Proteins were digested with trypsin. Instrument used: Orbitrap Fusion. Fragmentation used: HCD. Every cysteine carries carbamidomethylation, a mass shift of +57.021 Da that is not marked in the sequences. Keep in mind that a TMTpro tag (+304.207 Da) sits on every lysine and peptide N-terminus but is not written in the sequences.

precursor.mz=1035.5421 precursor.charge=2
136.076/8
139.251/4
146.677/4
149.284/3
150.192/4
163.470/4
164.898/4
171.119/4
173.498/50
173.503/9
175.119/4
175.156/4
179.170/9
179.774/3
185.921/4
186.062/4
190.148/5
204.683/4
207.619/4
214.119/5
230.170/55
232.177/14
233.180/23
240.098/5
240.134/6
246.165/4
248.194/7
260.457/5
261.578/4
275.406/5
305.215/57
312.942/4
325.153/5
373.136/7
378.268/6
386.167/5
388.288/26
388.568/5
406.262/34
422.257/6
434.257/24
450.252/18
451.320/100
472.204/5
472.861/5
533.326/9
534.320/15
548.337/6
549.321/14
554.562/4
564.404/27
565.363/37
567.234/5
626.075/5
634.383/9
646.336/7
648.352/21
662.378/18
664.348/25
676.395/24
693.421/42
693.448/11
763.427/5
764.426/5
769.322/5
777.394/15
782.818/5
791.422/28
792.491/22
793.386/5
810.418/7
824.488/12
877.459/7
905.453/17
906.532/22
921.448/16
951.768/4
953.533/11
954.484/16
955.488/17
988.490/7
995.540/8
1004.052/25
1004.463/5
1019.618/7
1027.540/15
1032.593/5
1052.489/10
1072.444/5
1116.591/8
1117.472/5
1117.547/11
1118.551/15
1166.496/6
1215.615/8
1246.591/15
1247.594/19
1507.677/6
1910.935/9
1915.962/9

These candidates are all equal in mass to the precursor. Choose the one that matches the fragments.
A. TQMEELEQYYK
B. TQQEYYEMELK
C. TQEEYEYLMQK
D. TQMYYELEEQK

Best fit: B
Matches among the b and y ions: 3 for A, 13 for B, 5 for C and 3 for D.

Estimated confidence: very high
Peaks accounted for:
imm(Y): 136.08
tag ion: 305.22
a1: 378.27
int(QQE): 386.17
b1: 406.26
y1: 451.32
b2: 534.32
y2: 564.40
a3: 634.38
b3: 662.38
y3: 693.45
a4: 763.43
b4: 791.42
y4: 824.49
y5: 953.53
b5: 954.48
b5 13C: 955.49
y6: 1116.59
b6: 1117.55
b6 13C: 1118.55
b7: 1246.59
b7 13C: 1247.59